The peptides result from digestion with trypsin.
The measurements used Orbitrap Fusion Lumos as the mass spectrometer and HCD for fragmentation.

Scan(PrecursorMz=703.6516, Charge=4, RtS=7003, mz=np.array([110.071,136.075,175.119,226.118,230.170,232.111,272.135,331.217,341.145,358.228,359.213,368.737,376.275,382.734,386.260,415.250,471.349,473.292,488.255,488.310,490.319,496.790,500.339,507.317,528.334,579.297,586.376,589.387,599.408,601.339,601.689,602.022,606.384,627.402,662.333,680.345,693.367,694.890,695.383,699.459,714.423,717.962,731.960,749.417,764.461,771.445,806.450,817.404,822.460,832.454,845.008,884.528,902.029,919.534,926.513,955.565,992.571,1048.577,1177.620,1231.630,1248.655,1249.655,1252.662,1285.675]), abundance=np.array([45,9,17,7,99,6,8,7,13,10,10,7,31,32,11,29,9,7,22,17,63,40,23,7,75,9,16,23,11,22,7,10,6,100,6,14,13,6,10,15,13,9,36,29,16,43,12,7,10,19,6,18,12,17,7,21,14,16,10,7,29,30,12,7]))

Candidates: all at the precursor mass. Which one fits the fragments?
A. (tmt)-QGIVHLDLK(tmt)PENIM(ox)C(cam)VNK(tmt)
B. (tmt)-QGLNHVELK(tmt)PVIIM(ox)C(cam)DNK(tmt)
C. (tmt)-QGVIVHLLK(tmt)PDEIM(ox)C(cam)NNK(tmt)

The answer is (tmt)-QGIVHLDLK(tmt)PENIM(ox)C(cam)VNK(tmt), option A.

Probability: 0.99
Ion assignments: 110.071 immonium H | 230.170 intact tag | 341.145 int PEN | 358.228 b1 | 376.275 y1 | 382.734 b5++ | 415.250 b2 | 471.349 int LK(tmt) | 473.292 y2-NH3 | 488.310 b9+++ | 490.319 y2 | 496.790 b7++ | 500.339 a3 | 528.334 b3 | 586.376 int DLK(tmt) | 589.387 y3 | 599.408 a4 | 601.689 b12+++ | 602.022 b12+++ isotope | 627.402 b4 | 699.459 int LDLK(tmt) | 731.960 b9++ | 749.417 y4 | 764.461 b5 | 832.454 y5-CH4SO | 845.008 b11++ | 902.029 b12++ | 992.571 b7 | 1285.675 y9-CH4SO